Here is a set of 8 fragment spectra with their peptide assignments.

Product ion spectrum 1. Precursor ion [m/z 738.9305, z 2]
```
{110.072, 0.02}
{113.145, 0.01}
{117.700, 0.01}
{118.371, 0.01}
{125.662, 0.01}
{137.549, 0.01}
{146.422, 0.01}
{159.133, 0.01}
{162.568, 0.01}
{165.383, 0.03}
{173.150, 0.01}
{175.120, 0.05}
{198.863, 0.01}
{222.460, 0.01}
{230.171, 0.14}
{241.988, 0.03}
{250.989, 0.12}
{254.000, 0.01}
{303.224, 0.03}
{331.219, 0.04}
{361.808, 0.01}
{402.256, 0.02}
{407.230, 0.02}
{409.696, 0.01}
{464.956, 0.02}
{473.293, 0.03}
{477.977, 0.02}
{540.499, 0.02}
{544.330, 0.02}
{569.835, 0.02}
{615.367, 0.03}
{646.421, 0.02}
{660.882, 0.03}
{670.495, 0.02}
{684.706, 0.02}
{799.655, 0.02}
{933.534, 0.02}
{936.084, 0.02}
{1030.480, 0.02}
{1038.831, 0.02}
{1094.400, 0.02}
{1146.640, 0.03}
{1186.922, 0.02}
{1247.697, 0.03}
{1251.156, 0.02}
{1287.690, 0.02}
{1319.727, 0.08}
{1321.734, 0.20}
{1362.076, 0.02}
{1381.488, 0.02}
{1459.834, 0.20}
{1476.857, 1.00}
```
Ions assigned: 175.120 -> y1, 646.421 -> y3, 933.534 -> y6, 1146.640 -> y9, 331.219 -> b1, 402.256 -> b2, 473.293 -> b3, 544.330 -> b4, 615.367 -> b5, 303.224 -> a1, 1476.857 -> precursor, 230.171 -> intact tag
Putative IDs:
1) [+229.1629]-TAAAASEK[+229.1629]NR [strong, 90%]
Precursor mass error: +0.2 ppm
Bond coverage: 7 of 9
Order not shown by the fragments: S6-E7, K8-N9

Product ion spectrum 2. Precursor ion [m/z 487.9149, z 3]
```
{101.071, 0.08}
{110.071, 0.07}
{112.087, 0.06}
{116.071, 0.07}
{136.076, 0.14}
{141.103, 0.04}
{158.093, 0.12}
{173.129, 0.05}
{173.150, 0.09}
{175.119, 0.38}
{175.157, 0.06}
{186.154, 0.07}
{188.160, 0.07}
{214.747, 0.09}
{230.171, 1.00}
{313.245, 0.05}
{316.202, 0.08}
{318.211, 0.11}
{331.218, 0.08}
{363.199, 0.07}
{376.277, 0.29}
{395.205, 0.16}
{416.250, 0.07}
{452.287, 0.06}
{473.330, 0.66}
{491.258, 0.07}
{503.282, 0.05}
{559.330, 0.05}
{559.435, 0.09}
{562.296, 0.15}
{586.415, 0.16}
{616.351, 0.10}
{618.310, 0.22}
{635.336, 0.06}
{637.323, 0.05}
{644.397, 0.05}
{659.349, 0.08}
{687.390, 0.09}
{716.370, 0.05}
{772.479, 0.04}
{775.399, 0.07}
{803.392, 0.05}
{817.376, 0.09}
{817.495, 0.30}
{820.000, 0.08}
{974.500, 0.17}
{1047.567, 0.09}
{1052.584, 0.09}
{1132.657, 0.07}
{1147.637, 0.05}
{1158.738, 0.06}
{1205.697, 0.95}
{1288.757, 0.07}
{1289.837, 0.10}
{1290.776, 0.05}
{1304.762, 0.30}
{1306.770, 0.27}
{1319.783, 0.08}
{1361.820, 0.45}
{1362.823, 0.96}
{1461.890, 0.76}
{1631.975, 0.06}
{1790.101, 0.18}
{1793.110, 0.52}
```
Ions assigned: 175.119 -> y1, 363.199 -> y3, 491.258 -> y4, 562.296 -> y5, 659.349 -> y6, 716.370 -> y7, 416.250 -> b1, 503.282 -> b2, 618.310 -> b3, 803.392 -> b5, 158.093 -> y1-NH3, 775.399 -> a5, 101.071 -> imm(Q), 112.087 -> imm(R-NH3), 230.171 -> intact tag
Putative IDs:
1) [+229.1629]-WSDQGPAQTSR [strong, 90%]
Precursor mass error: +1.2 ppm
Bond coverage: 9 of 10
Order not shown by the fragments: T9-S10

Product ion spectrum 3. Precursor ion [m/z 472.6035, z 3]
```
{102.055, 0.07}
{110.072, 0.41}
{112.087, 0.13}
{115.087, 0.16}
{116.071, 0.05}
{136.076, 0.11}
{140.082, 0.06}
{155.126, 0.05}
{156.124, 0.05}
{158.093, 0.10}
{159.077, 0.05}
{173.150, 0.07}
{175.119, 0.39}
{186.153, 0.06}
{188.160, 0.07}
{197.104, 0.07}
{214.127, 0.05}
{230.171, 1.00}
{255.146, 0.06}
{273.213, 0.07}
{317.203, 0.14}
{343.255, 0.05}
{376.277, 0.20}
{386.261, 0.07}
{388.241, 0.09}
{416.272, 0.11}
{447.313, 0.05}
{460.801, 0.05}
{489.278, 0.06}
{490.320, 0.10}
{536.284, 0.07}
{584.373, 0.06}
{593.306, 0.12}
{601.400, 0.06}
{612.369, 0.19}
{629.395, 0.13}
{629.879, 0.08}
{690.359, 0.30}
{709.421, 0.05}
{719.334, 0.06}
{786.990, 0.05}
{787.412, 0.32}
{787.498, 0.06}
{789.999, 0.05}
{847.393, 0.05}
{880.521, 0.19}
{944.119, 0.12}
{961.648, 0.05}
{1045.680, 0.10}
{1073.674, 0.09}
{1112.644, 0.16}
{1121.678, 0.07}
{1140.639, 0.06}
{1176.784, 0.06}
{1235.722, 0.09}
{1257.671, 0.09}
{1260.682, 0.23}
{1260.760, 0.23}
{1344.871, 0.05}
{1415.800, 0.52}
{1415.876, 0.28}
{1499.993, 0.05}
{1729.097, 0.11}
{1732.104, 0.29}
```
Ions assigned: 175.119 -> y1, 536.284 -> y4, 593.306 -> y5, 690.359 -> y6, 787.412 -> y7, 317.203 -> b1, 416.272 -> b2, 629.395 -> b4, 880.521 -> b7, 1140.639 -> b9, 158.093 -> y1-NH3, 612.369 -> b4-NH3, 709.421 -> b5-NH3, 601.400 -> a4, 1112.644 -> a9, 1415.800 -> precursor, 112.087 -> imm(R-NH3), 136.076 -> imm(Y), 230.171 -> intact tag
Putative IDs:
1) [+229.1629]-SVGRPPGPYTR [very strong, 99%]
Precursor mass error: +0.2 ppm
Bond coverage: 8 of 10
Order not shown by the fragments: G3-R4, P8-Y9

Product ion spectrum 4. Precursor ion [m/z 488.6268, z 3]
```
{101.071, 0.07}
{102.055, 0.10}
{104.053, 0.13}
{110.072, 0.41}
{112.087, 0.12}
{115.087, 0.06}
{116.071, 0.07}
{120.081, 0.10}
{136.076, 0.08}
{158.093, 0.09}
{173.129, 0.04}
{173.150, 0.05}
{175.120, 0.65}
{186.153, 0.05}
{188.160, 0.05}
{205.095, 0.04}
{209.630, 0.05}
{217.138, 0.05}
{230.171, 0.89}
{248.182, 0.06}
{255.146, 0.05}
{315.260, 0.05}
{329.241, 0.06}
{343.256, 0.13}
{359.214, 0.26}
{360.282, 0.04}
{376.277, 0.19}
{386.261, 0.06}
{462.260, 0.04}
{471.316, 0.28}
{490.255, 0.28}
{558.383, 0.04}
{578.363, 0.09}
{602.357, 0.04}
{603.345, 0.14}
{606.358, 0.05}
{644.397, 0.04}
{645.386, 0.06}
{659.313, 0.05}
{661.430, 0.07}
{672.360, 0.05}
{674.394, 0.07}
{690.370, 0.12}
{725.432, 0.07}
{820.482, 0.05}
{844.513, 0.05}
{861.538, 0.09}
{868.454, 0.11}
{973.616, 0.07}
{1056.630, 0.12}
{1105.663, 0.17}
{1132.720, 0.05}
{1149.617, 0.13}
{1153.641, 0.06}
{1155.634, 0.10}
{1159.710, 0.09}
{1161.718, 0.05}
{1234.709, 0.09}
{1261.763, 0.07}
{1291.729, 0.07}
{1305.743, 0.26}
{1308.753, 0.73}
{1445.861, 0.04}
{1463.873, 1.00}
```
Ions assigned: 175.120 -> y1, 861.538 -> y5, 1105.663 -> y7, 359.214 -> b1, 490.255 -> b2, 603.345 -> b3, 690.370 -> b4, 645.386 -> b7^2, 158.093 -> y1-NH3, 644.397 -> y3-NH3, 844.513 -> y5-NH3, 672.360 -> b4-H2O, 462.260 -> a2, 1463.873 -> precursor, 558.383 -> SLK[+229.1629] internal, 102.055 -> imm(E), 104.053 -> imm(M), 112.087 -> imm(R-NH3), 230.171 -> intact tag
Putative IDs:
1) [+229.1629]-EMISLK[+229.1629]ER [very strong, 99%]
Precursor mass error: +0.2 ppm
Bond coverage: 5 of 7
Order not shown by the fragments: L5-E7

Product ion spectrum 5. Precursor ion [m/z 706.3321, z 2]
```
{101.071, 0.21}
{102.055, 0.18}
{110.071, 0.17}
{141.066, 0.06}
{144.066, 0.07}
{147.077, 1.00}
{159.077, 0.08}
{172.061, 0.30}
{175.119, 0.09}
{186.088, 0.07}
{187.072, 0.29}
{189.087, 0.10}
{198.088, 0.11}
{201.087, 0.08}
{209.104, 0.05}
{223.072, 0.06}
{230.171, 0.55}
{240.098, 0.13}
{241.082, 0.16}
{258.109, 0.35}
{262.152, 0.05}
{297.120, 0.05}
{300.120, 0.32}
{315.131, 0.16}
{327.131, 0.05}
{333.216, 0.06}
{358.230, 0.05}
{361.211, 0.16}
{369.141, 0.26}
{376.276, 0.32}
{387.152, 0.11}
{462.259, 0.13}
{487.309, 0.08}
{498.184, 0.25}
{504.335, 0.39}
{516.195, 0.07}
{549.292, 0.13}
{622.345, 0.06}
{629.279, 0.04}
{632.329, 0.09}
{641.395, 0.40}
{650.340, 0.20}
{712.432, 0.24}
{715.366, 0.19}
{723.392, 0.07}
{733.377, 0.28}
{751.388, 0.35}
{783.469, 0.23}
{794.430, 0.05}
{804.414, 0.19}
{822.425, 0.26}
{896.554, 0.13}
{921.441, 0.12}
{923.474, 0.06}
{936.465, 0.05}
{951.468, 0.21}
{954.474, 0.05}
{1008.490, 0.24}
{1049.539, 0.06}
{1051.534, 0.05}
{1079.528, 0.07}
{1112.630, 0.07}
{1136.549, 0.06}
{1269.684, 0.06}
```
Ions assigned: 147.077 -> y1, 361.211 -> b1, 462.259 -> b2, 549.292 -> b3, 650.340 -> b4, 751.388 -> b5, 822.425 -> b6, 951.468 -> b7, 1008.490 -> b8, 1079.528 -> b9, 1136.549 -> b10, 258.109 -> y2-H2O, 315.131 -> y3-H2O, 387.152 -> y4-NH3, 632.329 -> b4-H2O, 733.377 -> b5-H2O, 804.414 -> b6-H2O, 333.216 -> a1, 622.345 -> a4, 723.392 -> a5, 794.430 -> a6, 923.474 -> a7, 1051.534 -> a9, 186.088 -> GAG internal, 101.071 -> imm(Q), 102.055 -> imm(E), 230.171 -> intact tag
Putative IDs:
1) [+229.1629]-MTSTTAEGAGEQ [very strong, 99%]
Precursor mass error: -0.2 ppm
Bond coverage: 11 of 11
Order not shown by the fragments: none

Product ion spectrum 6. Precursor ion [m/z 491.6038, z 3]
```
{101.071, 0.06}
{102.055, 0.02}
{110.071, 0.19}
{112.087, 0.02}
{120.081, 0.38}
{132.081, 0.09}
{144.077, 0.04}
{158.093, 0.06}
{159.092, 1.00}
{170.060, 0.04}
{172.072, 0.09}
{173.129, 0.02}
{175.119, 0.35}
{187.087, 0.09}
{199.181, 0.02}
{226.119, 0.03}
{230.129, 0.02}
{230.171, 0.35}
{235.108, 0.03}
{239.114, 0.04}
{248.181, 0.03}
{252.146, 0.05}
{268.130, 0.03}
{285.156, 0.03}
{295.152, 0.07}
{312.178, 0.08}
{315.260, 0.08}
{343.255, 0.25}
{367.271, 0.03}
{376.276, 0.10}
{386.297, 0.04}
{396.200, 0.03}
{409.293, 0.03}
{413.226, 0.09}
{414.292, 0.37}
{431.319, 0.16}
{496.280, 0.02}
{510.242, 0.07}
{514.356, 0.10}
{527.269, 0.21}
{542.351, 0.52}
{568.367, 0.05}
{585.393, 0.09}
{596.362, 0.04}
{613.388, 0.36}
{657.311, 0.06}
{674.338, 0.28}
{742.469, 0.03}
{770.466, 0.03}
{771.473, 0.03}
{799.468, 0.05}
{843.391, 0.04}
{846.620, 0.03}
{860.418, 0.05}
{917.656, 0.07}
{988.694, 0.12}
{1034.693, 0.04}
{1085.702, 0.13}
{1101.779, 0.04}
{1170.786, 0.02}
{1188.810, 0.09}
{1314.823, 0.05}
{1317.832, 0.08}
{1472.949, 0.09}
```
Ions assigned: 175.119 -> y1, 312.178 -> y2, 413.226 -> y3, 527.269 -> y4, 674.338 -> y5, 860.418 -> y6, 343.255 -> b1, 414.292 -> b2, 542.351 -> b3, 613.388 -> b4, 799.468 -> b5, 158.093 -> y1-NH3, 295.152 -> y2-NH3, 396.200 -> y3-NH3, 510.242 -> y4-NH3, 657.311 -> y5-NH3, 843.391 -> y6-NH3, 596.362 -> b4-NH3, 315.260 -> a1, 386.297 -> a2, 514.356 -> a3, 585.393 -> a4, 771.473 -> a5, 239.114 -> TH internal, 101.071 -> imm(Q), 110.071 -> imm(H), 112.087 -> imm(R-NH3), 120.081 -> imm(F), 159.092 -> imm(W), 230.171 -> intact tag
Putative IDs:
1) [+229.1629]-LAQAWFNTHR [very strong, 99%]
Precursor mass error: +0.6 ppm
Bond coverage: 9 of 9
Order not shown by the fragments: none

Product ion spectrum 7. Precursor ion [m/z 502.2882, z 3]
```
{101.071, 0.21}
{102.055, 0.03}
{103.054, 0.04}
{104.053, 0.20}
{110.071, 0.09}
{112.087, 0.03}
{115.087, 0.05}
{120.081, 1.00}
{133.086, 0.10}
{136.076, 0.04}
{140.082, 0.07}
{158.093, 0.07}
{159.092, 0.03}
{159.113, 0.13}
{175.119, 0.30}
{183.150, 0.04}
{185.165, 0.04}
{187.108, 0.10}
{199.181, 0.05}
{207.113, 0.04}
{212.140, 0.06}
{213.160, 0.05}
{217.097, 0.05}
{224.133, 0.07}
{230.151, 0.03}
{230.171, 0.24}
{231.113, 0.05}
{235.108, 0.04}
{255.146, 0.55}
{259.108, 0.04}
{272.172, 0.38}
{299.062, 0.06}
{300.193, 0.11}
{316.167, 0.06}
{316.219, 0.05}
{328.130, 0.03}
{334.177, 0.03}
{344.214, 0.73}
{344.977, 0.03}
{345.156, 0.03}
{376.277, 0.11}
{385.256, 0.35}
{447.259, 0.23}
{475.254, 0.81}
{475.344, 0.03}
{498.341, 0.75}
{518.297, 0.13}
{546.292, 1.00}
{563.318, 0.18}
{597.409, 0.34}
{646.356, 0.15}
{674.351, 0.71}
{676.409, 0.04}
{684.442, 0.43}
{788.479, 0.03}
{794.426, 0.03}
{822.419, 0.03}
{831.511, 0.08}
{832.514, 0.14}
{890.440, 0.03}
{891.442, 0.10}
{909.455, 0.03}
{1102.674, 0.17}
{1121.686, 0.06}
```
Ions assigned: 175.119 -> y1, 272.172 -> y2, 385.256 -> y3, 498.341 -> y4, 597.409 -> y5, 684.442 -> y6, 831.511 -> y7, 344.214 -> b1, 475.254 -> b2, 546.292 -> b3, 674.351 -> b4, 158.093 -> y1-NH3, 255.146 -> y2-NH3, 890.440 -> b6-H2O, 316.219 -> a1, 447.259 -> a2, 518.297 -> a3, 646.356 -> a4, 159.113 -> SV-CO internal, 185.165 -> VL-CO internal, 187.108 -> SV internal, 207.113 -> FS-CO internal, 213.160 -> VL internal, 217.097 -> FS-H2O internal, 235.108 -> FS internal, 300.193 -> SVL internal, 316.167 -> FSV-H2O internal, 334.177 -> FSV internal, 101.071 -> imm(Q), 104.053 -> imm(M), 112.087 -> imm(R-NH3), 120.081 -> imm(F), 230.171 -> intact tag
Putative IDs:
1) [+229.1629]-NMAQFSVLLPR [very strong, 99%]
Precursor mass error: -0.5 ppm
Bond coverage: 10 of 10
Order not shown by the fragments: none

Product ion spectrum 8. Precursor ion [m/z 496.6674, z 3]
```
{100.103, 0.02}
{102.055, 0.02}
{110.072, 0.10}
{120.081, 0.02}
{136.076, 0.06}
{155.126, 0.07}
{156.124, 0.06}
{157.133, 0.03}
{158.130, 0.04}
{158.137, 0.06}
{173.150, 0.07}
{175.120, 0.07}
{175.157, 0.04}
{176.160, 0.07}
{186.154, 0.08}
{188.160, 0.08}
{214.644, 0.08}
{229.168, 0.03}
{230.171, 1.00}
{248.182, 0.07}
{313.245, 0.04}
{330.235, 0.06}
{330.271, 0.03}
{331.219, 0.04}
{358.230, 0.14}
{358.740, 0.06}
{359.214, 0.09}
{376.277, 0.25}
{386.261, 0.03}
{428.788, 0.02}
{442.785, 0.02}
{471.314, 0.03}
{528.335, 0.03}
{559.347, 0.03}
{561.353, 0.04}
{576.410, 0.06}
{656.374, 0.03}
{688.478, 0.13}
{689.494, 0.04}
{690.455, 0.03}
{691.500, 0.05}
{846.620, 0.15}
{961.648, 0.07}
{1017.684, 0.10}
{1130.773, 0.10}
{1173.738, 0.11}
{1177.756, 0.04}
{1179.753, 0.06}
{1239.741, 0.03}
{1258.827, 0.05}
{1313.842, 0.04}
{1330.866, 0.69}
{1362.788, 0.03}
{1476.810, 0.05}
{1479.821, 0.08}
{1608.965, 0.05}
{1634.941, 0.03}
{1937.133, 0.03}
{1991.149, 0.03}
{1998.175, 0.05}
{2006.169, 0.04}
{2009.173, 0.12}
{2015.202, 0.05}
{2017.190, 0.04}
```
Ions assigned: 376.277 -> y1, 1017.684 -> y5, 1130.773 -> y6, 358.230 -> b1, 471.314 -> b2, 528.335 -> b3, 330.235 -> a1, 230.171 -> intact tag
Putative IDs:
1) [+229.1629]-QIGINK[+229.1629]K[+229.1629] [strong, 90%]
Precursor mass error: -0.0 ppm
Bond coverage: 4 of 6
Order not shown by the fragments: I4-K6

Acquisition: The origin of the sample is Homo sapiens. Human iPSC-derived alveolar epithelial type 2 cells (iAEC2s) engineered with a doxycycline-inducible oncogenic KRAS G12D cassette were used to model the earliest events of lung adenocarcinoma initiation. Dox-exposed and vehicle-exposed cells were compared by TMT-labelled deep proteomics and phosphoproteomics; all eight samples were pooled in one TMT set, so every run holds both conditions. The protease used was trypsin. Spectrometer: Q Exactive HF-X. The peak lists were processed by MaxQuant, which moves fragments of known charge to their 1+ m/z.